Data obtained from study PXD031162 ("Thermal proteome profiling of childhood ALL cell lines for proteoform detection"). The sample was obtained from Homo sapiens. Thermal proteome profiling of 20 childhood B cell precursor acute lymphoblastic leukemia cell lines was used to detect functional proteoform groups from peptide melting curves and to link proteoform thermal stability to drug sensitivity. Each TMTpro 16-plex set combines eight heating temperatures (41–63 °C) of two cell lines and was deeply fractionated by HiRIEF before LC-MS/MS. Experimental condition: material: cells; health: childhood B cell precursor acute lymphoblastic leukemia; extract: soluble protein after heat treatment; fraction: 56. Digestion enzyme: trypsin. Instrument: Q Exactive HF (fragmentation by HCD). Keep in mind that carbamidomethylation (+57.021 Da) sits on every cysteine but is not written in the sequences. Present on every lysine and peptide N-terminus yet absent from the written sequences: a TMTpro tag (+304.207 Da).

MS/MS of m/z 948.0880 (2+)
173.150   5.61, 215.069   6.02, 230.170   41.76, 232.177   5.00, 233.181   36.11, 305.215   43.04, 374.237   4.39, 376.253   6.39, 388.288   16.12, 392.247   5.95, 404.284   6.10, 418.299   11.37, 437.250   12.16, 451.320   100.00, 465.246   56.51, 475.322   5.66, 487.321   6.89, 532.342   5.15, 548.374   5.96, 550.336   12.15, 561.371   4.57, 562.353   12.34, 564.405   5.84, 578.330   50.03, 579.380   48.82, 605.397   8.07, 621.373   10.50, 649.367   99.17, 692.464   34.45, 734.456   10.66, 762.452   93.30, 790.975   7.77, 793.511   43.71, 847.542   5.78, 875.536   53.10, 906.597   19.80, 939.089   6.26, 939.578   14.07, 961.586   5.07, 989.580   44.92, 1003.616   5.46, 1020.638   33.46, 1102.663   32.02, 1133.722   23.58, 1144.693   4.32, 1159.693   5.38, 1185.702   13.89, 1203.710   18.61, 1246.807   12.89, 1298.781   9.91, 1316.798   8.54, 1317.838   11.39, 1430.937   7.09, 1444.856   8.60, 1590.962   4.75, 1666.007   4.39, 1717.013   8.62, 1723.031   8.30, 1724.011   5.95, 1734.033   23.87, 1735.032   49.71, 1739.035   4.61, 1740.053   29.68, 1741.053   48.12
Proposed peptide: CLALLNLTLQK - 99%
Precursor mass error: +2.3 ppm
Bonds covered: 10 of 10
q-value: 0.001
Protein match: Nuclear pore complex protein Nup205 (NUP205, Q92621)
Residues: 849-859
Protein's organism: Homo sapiens
Peak labels: 451.320 y1 | 579.380 y2 | 692.464 y3 | 793.511 y4 | 906.597 y5 | 1020.638 y6 | 1133.722 y7 | 1246.807 y8 | 1317.838 y9 | 1430.937 y10 | 465.246 b1 | 578.330 b2 | 649.367 b3 | 762.452 b4 | 875.536 b5 | 989.580 b6 | 1102.663 b7 | 1203.710 b8 | 1316.798 b9 | 1444.856 b10 | 561.371 y2-H2O | 562.353 y2-NH3 | 1003.616 y6-NH3 | 1185.702 b8-H2O | 1298.781 b9-H2O | 437.250 a1 | 550.336 a2 | 621.373 a3 | 734.456 a4 | 847.542 a5 | 961.586 a6 | 939.089 parent-H2O^2 | 939.578 parent-NH3^2 | 305.215 cleaved tag